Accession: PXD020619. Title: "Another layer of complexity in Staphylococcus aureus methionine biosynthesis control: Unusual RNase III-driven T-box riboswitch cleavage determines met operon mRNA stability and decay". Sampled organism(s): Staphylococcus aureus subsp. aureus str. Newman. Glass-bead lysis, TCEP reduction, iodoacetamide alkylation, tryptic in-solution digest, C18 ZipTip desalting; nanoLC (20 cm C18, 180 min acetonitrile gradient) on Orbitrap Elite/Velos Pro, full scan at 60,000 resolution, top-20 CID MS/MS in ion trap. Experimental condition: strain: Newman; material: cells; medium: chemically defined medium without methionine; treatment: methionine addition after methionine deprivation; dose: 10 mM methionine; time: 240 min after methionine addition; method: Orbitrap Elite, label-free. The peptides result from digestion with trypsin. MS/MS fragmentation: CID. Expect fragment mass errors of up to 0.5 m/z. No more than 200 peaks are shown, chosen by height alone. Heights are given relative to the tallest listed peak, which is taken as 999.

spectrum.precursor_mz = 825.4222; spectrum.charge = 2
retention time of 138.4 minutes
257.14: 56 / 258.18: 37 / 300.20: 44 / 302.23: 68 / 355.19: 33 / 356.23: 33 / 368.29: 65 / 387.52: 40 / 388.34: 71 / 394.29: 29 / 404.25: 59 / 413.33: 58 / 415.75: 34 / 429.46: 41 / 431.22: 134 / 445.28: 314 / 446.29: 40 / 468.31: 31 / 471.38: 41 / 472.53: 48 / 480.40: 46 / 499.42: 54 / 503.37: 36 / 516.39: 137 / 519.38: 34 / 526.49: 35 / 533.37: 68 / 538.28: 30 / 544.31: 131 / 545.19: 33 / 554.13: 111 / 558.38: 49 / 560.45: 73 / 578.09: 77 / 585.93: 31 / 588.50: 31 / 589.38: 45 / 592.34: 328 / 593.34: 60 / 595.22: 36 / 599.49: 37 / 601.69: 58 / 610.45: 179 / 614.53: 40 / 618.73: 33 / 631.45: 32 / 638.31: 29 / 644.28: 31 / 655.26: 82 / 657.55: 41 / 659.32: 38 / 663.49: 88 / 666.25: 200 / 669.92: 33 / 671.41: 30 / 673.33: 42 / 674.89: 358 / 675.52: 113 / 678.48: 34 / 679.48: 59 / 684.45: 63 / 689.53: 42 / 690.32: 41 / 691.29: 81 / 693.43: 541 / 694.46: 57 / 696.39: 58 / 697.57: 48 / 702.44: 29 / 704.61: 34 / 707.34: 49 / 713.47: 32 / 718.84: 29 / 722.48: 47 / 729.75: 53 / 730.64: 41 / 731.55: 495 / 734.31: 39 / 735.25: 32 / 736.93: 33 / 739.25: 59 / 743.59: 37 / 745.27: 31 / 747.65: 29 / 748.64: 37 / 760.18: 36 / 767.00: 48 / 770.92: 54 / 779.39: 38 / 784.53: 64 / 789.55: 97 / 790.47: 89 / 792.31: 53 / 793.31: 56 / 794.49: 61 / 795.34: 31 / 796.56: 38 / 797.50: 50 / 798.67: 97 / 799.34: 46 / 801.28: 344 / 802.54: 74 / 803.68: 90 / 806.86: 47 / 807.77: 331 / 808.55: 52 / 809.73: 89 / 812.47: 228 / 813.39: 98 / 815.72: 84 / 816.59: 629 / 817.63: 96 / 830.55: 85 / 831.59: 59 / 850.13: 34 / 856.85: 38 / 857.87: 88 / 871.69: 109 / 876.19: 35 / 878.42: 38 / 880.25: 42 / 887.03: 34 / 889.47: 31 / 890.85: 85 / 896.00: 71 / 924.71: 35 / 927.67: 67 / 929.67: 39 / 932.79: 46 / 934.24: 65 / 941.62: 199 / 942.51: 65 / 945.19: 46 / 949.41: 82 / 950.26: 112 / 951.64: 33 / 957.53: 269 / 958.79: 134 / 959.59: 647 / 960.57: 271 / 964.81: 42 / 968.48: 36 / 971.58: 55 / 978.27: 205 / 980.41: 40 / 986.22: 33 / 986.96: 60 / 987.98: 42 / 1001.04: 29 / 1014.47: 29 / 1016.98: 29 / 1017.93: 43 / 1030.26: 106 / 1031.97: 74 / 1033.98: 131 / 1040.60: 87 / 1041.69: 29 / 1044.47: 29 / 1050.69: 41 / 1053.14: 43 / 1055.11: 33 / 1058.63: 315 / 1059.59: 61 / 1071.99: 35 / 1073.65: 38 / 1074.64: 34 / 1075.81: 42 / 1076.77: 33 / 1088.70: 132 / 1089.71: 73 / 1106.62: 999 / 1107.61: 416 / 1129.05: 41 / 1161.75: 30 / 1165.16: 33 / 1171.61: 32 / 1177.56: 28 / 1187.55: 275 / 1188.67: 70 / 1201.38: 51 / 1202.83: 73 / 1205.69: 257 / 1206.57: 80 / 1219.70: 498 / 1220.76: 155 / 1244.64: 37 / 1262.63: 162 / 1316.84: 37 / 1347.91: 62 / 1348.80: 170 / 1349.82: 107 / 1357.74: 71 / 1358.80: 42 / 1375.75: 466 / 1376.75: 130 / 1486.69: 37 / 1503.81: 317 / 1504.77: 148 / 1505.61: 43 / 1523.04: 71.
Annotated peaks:
| m/z | ion |
|---|---|
| 1106.62 | y9 |
| 959.59 | y8 |
| 816.59 | precursor-H2O²⁺ |
| 693.43 | y6 |
| 1219.70 | y10 |
| 731.55 | y12²⁺ |
| 1375.75 | b12 |
| 1107.61 | y9 13C |
| 674.89 | y11²⁺ |
| 592.34 | y5 |
| 1503.81 | b13 |
| 1058.63 | b9 |
| 445.28 | y4 |
| 1187.55 | b10-H2O |
| 960.57 | y8 13C |
| 957.53 | b8 |
| 1205.69 | b10 |
| 812.47 | y7-H2O |
| 941.62 | y8-H2O |
| 610.45 | y10²⁺ |
| 1348.80 | y11 |
| 1262.63 | b11 |
| 1220.76 | y10 13C |
| 1504.77 | b13 13C |
| 516.39 | a5 |
| 431.22 | b4 |
| 1088.70 | y9-H2O |
| 544.31 | b5 |
| 1376.75 | b12 13C |
| 554.13 | y9²⁺ |
| 1349.82 | y11 13C |
| 813.39 | y7-H2O 13C |
| 663.49 | a6 |
| 1040.60 | b9-H2O |
| 830.55 | y7 |
| 691.29 | b6 |
| 1206.57 | b10 13C |
| 1089.71 | y9-H2O 13C |
| 388.34 | y3 |
| 1357.74 | b12-H2O |
| 1188.67 | b10-H2O 13C |
| 302.23 | b3 |
| 1059.59 | b9 13C |
| 593.34 | y5 13C |
| 413.33 | b4-H2O |
| 694.46 | y6 13C |
| 1358.80 | b12-H2O 13C |
| 446.29 | y4 13C |
| 1244.64 | b11-H2O |
| 545.19 | b5 13C |
| 1041.69 | b9-H2O 13C |
Proposed sequence: GMIELFEHTFGLQK, 99%
Modifications: none
Formula: C76H116N18O21S
Theoretical neutral mass: 1648.8283 Da
Precursor mass error: +0.9 ppm
Explained intensity: 57%